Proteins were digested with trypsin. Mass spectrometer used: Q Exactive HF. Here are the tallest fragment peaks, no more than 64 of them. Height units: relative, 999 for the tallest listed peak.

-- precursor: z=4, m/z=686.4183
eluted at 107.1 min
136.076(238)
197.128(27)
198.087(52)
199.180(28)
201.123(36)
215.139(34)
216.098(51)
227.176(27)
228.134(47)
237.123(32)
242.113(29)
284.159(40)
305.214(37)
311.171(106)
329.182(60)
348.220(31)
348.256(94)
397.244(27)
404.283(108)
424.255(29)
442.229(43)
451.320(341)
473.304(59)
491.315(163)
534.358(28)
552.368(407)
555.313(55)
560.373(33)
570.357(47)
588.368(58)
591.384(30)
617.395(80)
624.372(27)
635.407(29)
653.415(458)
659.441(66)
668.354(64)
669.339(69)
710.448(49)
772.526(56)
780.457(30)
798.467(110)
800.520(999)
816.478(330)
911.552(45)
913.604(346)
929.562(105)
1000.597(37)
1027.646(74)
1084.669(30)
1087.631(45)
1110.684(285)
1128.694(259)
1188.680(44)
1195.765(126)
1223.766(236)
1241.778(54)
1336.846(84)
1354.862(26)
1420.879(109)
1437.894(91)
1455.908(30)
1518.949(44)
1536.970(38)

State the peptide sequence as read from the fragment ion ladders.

The precursor, m/z 686.4183 with charge state 4+, has neutral mass 2741.644 Da.

y fragments, read from the C-terminus, starting with one water and one proton (19.018):
y1 451.320: +432.302 = K(+304.21)
y2 552.368: +101.048 = T
y3 653.415: +101.047 = T
y4 816.478: +163.063 = Y
y5 929.562: +113.084 = L/I
y6 1000.597: +71.035 = A
y7 1087.631: +87.034 = S
y8 1188.680: +101.049 = T
From the end of the y ladder to the whole peptide (MH+): 1553.97 = an open gap

We read the b series from the N-terminus, starting from a proton (1.007):
b1 404.283: +403.276 = V with the terminal +304.21
b2 491.315: +87.032 = S
b3 588.368: +97.053 = P
b5 800.520: +212.152 = a gap (could be L/I + V, in either order)
b6 913.604: +113.084 = L/I
b7 1027.646: +114.042 = N
b8 1128.694: +101.048 = T
b9 1241.778: +113.084 = L/I
b10 1354.862: +113.084 = L/I
b11 1455.908: +101.046 = T

Across the two ladders, b 1455.908 to the complement of y 1188.680: 99.07 = V

Reading, N- to C-terminus: [+304.2071]-VSP(212.152 Da)LNTLLTVTSALYTTK[+304.2071] (unresolved stretches are given as masses). Mass does not tell L from I, so L stands for either.

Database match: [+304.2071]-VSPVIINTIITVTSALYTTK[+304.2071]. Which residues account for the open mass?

VI accounts for the 212.152 gap (calc. 212.152).
Its calculated mass is 2741.644 Da, and the precursor gives 2741.644.

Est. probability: 99%
Fragment assignments: {"451.320": "y1", "552.368": "y2", "653.415": "y3", "816.478": "y4", "929.562": "y5", "1000.597": "y6", "1087.631": "y7", "1188.680": "y8", "404.283": "b1", "491.315": "b2", "588.368": "b3", "800.520": "b5", "913.604": "b6", "1027.646": "b7", "1128.694": "b8", "1241.778": "b9", "1354.862": "b10", "1455.908": "b11", "534.358": "y2-H2O", "635.407": "y3-H2O", "798.467": "y4-H2O", "911.552": "y5-H2O", "473.304": "b2-H2O", "570.357": "b3-H2O", "1110.684": "b8-H2O", "1223.766": "b9-H2O", "1336.846": "b10-H2O", "1437.894": "b11-H2O", "1536.970": "b12-H2O", "560.373": "a3", "772.526": "a5", "197.128": "int(PV)", "198.087": "int(NT-H2O)", "199.180": "int(II-CO)", "201.123": "int(TV)", "215.139": "int(TI)", "216.098": "int(NT)", "227.176": "int(II)", "228.134": "int(IN)", "284.159": "int(SPV)", "311.171": "int(INT-H2O)", "329.182": "int(INT)", "397.244": "int(SPVI)", "136.076": "imm Y", "305.214": "intact tag"}